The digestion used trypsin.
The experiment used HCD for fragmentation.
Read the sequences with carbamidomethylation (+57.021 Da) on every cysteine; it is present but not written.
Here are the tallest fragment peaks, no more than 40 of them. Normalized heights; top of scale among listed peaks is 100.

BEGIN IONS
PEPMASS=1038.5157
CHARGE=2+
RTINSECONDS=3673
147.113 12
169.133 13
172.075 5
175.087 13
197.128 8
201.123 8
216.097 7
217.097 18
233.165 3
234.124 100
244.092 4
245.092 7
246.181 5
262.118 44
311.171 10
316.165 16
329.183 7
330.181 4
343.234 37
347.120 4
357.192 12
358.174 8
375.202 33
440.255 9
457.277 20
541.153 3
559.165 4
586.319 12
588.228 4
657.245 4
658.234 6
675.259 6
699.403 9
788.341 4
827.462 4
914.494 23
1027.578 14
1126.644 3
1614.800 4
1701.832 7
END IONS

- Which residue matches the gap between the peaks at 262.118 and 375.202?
  The residue matching the gap of 113.084 is leucine or isoleucine (L/I), residue mass 113.084.

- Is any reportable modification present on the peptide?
  No, none to report.

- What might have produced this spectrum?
  NFLSGSDDNVISQIENPVK
Certainty: confident, 99%

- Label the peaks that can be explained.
  y1 147.113
y2 246.181
y3 343.234
y4 457.277
y5 586.319
y6 699.403
y7 827.462
y8 914.494
y9 1027.578
y10 1126.644
y15 1614.800
y16 1701.832
b2 262.118
b3 375.202
b2-17 245.092
b3-18 357.192
b3-17 358.174
a2 234.124
internal-PV-28 169.133
internal-PV 197.128
internal-LS 201.123
internal-SQ 216.097
internal-EN 244.092
internal-NPV 311.171
internal-ISQ 329.183
internal-SGSD 347.120

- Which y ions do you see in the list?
  y1, y2, y3, y4, y5, y6, y7, y8, y9, y10, y15 and y16.

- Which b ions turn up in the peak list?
  b2 and b3.

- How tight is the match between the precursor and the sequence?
  Referenced to the computed m/z of 1038.5158, the error is -0.1 ppm.

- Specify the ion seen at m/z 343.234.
  m/z 343.234 is labelled y3, which refers to the last 3 residues (PVK), charge 1+.